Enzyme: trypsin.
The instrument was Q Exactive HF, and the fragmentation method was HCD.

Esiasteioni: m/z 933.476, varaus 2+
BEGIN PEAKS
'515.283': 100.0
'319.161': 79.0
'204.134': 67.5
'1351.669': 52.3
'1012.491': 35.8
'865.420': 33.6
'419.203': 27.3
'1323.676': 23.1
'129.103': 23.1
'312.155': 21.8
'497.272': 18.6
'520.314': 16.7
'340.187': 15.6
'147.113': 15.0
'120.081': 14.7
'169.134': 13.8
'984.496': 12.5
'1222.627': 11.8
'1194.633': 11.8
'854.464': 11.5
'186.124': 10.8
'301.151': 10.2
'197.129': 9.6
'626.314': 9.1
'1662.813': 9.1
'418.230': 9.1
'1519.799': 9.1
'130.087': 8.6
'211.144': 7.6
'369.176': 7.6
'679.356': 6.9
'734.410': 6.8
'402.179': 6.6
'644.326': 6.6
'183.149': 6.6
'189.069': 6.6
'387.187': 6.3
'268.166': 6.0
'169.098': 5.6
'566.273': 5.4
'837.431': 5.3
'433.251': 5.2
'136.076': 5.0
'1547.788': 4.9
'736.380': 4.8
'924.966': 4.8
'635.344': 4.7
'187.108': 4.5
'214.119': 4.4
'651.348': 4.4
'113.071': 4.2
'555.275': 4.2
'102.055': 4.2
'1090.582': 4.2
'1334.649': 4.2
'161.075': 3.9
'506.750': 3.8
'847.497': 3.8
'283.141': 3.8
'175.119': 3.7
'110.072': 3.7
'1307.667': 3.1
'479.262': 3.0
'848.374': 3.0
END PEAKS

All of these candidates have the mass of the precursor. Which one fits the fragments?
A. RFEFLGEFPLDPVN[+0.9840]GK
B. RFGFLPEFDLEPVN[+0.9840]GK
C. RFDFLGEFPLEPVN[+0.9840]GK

Selected: C, RFDFLGEFPLEPVN[+0.9840]GK.

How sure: very high, 99%
Peak labels:
Imm-E 102.055
Imm-F 120.081
y1-H2O 129.103
y1-NH3 130.087
y1 147.113
internal PV-CO 169.134
internal PL-CO 183.149
y2-H2O 186.124
y2-NH3 187.108
internal PV 197.129
y2 204.134
internal PL 211.144
y3-H2O 301.151
internal PVN[+0.9840] 312.155
y3 319.161
internal PLE 340.187
internal PVN[+0.9840]G 369.176
b3-NH3 402.179
y4 418.230
b3 419.203
b8²⁺ 506.750
y5 515.283
b9²⁺ 555.275
b4 566.273
y6-H2O 626.314
y6 644.326
b5 679.356
b6 736.380
y8-NH3 837.431
y8 854.464
b7 865.420
precursor-NH3²⁺ 924.966
y9-NH3 984.496
b8 1012.491
a10 1194.633
b10 1222.627
a11 1323.676
b11-NH3 1334.649
b11 1351.669
a13 1519.799
b13 1547.788
b14 1662.813